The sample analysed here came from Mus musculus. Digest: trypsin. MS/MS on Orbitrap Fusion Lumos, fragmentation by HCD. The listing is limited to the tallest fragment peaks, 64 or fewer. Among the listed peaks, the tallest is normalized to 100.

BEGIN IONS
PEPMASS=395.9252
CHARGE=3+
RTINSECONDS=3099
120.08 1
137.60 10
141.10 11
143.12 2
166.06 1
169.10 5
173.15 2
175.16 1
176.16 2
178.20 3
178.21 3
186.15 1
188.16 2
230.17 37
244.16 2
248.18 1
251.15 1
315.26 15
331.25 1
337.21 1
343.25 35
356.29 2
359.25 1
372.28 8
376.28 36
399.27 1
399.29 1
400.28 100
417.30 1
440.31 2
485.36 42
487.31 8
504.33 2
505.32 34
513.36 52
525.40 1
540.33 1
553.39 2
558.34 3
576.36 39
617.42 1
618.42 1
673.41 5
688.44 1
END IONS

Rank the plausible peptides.
(tmt)-LGIPAEK(tmt)
Est. probability: 0.99

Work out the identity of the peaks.
ion	m/z
b2+	400.28
b3+	513.36
a3+	485.36
y3+	576.36
whole tag	230.17
y1+	376.28
b1+	343.25
y2+	505.32
a1+	315.26
internal PA-CO	141.10
y2-H2O+	487.31
a2+	372.28
y4+	673.41
internal PA	169.10
y3-H2O+	558.34
y2-H2O++	244.16
y4++	337.21
y1-NH3+	359.25